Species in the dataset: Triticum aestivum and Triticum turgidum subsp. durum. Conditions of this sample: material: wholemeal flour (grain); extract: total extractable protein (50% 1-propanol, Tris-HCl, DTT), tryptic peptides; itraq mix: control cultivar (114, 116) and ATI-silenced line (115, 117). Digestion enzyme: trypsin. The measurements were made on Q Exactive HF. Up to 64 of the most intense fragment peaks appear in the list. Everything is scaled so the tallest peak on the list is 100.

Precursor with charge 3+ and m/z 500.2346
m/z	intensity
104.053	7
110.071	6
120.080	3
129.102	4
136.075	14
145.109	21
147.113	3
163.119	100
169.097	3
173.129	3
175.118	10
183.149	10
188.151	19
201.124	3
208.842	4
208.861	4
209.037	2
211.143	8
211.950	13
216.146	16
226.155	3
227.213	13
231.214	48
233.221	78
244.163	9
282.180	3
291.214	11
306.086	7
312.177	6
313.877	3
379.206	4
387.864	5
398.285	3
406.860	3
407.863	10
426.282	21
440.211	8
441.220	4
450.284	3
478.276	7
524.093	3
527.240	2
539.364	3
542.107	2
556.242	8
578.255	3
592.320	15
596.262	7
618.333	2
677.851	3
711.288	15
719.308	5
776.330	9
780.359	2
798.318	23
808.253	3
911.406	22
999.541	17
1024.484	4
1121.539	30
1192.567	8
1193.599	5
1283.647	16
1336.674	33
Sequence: [iTRAQ4plex]-SFVNMGYDEHR, probability 90%
PTMs: an iTRAQ 4-plex tag on the N-terminus
Elemental formula: C62[13C]3H95N18[15N]O20S
Calculated monoisotopic mass: 1497.6792 Da
Precursor error: +1.8 ppm
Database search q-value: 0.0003
Observed mass: 1497.682 Da
Stretches of unproven order: S1-F2
Annotated peaks: 104.05 = immonium M | 110.07 = immonium H | 120.08 = immonium F | 136.08 = immonium Y | 145.11 = tag ion | 175.12 = y1 | 312.18 = y2 | 379.21 = b2 | 441.22 = y3 | 450.28 = a3 | 478.28 = b3 | 556.24 = y4 | 592.32 = b4 | 719.31 = y5 | 776.33 = y6